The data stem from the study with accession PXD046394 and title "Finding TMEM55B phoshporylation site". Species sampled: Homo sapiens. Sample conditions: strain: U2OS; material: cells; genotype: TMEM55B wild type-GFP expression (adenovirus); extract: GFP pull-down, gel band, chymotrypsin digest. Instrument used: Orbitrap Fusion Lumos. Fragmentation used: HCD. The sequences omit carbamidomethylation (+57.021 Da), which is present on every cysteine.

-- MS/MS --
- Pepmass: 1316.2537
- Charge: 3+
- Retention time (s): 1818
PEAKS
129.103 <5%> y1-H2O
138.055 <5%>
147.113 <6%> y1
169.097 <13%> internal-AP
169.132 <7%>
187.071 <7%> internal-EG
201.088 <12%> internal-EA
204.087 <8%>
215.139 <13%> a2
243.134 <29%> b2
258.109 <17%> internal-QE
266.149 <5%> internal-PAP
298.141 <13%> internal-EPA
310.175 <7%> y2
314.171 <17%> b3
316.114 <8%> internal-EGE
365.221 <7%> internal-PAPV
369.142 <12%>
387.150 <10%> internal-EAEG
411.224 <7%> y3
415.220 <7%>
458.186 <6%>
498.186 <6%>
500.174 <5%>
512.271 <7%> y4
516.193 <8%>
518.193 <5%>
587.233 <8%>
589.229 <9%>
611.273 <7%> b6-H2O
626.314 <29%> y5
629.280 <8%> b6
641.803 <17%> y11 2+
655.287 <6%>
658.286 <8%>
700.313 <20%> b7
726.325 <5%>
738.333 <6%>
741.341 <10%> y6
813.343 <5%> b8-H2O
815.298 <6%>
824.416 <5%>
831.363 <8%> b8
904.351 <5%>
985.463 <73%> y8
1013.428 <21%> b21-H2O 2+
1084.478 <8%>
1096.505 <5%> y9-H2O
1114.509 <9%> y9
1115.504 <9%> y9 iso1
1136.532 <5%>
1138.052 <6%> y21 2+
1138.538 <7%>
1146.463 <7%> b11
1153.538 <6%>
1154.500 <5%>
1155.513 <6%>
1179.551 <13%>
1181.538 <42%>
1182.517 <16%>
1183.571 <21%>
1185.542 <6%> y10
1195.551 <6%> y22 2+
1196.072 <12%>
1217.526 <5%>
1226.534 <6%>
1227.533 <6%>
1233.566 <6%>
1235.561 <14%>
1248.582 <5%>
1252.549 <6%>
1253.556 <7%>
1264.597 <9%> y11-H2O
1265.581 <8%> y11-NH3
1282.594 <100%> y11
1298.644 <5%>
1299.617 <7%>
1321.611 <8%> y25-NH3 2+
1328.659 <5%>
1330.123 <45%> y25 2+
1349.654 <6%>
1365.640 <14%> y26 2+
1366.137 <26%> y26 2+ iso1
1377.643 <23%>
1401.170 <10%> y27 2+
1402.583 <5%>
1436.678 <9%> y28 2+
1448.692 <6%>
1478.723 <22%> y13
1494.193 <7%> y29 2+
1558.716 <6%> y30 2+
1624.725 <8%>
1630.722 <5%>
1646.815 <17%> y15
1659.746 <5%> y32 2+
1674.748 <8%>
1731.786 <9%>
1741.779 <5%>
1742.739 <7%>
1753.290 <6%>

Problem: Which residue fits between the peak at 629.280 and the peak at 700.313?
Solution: Difference 71.033, in line with alanine (A) (residue mass 71.037).

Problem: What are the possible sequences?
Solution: LEAEGEAMEDAAAPGDDRGGTQEPAPVPAEPFDNTTYK (0.99)